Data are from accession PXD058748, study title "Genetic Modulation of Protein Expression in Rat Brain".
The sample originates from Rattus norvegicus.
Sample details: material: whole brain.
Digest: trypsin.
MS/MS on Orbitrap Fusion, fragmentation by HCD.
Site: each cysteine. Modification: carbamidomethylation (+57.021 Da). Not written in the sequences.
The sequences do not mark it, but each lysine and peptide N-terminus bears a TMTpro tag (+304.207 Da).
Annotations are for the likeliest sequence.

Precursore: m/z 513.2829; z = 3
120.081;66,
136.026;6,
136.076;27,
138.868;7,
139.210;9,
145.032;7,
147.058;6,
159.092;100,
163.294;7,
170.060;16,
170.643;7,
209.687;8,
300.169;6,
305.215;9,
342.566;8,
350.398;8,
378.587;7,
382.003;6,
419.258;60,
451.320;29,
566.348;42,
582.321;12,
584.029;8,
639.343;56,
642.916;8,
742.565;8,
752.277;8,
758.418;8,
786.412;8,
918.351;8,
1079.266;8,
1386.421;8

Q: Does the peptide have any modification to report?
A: No modification to report.

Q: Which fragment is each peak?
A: immonium W = 159.09 | immonium F = 120.08 | b1 = 419.26 | b3 = 639.34 | y2 = 566.35 | y1 = 451.32 | immonium Y = 136.08 | b2 = 582.32 | intact tag = 305.22 | b4 = 786.41 | a4 = 758.42

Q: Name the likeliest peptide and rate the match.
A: NYGFWDK
Confidence: confident